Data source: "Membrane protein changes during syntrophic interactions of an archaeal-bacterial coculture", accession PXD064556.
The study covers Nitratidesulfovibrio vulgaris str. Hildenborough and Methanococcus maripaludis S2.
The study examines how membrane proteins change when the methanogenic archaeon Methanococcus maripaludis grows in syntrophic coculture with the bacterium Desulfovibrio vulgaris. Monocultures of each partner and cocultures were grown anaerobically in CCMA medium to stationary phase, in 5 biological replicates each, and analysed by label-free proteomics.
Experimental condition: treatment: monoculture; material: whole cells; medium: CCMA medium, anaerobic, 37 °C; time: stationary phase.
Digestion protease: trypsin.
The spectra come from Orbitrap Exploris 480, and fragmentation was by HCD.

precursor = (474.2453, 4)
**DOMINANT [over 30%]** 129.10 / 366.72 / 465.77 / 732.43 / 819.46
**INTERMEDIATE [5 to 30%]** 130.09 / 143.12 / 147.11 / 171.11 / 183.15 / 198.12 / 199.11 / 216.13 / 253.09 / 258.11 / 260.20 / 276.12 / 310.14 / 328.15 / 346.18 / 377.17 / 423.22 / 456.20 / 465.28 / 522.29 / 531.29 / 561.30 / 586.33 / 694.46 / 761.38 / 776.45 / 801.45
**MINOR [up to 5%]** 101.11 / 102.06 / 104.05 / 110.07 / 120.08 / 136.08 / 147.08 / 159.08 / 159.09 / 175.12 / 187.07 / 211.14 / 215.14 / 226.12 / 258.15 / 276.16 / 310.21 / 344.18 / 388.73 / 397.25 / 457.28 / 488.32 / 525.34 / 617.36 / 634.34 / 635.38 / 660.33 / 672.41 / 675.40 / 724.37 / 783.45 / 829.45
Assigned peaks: 129.10 (y1-H2O); 147.11 (y1); 130.09 (y1-NH3); 102.06 (immonium E); 101.11 (a1); 104.05 (immonium M); 258.15 (b2); 488.32 (y4); 617.36 (y5); 159.09 (immonium W)
Candidate peptides:
1. KEMVNKTEWMENVKK, probability 0.90
Elemental formula: C82H136N22O25S2
Monoisotopic mass: 1892.9488 Da
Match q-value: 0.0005
Source protein: Acetolactate synthase (ilvB, Q6LZH8)
Further peaks fit a co-eluting peptide: KSPIVFEK (2+), giving 216.13 (b2); 276.16 (y2); 423.22 (y3); 522.29 (y4); 525.34 (b5); 635.38 (y5); 732.43 (y6); 801.45 (b7); 819.46 (y7)